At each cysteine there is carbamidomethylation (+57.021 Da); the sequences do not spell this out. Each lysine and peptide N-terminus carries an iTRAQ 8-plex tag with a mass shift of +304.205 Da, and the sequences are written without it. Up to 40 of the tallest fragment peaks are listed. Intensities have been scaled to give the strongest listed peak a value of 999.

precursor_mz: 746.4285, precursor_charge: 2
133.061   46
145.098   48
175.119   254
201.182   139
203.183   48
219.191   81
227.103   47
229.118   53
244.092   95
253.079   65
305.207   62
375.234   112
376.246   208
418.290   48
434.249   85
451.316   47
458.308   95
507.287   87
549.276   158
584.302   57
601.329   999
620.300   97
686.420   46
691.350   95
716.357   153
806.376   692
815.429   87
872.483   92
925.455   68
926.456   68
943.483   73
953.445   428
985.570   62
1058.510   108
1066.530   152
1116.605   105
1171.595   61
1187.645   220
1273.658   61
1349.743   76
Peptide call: AMLGEVEGLLR
Estimated confidence: 0.99
Lower-ranked matches: nothing close
Formula: C58[13C]7H114N17[15N]O19S; Theoretical neutral mass: 1490.8434 Da; Share of listed intensity explained: 17%; Backbone bonds with an ion: 6 of 10; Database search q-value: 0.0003
Identified fragments:
y1 175.119
b1 376.246
y10 1116.605
y4 458.308
y8 872.483
b2 507.287
y9 985.570
y6 686.420
Likely interfering peptide: EDAADFIIDQVDPESIR [z=3] - y3 375.234, y5 601.329, b4 691.350, y6 716.357, b5 806.376, y7 815.429, y8 943.483, b6 953.445, y9 1058.510, b7 1066.530, y10 1171.595

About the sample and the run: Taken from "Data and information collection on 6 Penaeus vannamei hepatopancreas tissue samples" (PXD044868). Species sampled: Penaeus vannamei. The sample: material: hepatopancreas; treatment: white spot syndrome virus infection; time: 12 h post infection. The proteins were cleaved with trypsin. For these measurements the instrument was Q Exactive HF.